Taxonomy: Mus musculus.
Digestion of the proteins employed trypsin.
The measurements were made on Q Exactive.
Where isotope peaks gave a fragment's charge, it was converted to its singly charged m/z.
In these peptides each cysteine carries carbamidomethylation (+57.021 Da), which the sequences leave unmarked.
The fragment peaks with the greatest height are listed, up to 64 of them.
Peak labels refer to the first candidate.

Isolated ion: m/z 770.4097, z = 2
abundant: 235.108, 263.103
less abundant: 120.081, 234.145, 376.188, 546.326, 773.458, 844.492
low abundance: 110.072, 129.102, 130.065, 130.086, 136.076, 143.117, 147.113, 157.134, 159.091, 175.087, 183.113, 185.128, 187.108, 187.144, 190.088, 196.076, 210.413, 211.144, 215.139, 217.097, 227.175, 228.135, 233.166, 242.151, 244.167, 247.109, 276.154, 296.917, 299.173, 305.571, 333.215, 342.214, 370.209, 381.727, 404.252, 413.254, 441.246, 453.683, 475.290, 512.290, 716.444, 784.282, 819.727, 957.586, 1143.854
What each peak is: 147.11 is y1 +K; 276.15 is y2 +E; 404.25 is y3 +K; 228.14 is b2 +NL; 299.17 is b3 +A; 370.21 is b4 +A; 129.10 is y1-H2O; 130.09 is y1-NH3; 342.21 is a4; 110.07 is imm(H)
Proposed peptides: {"NLAAIQTHTGEKEK": "90%"}
Formula: C65H110N20O23; Calculated mass: 1538.8053 Da; Share of listed intensity explained: 10%; Cleavages seen: 6 of 13; Protein match: PR domain containing 5 (Prdm5, Q9D1T8); Taxon: Mus musculus; Precursor neutral mass: 1538.805 Da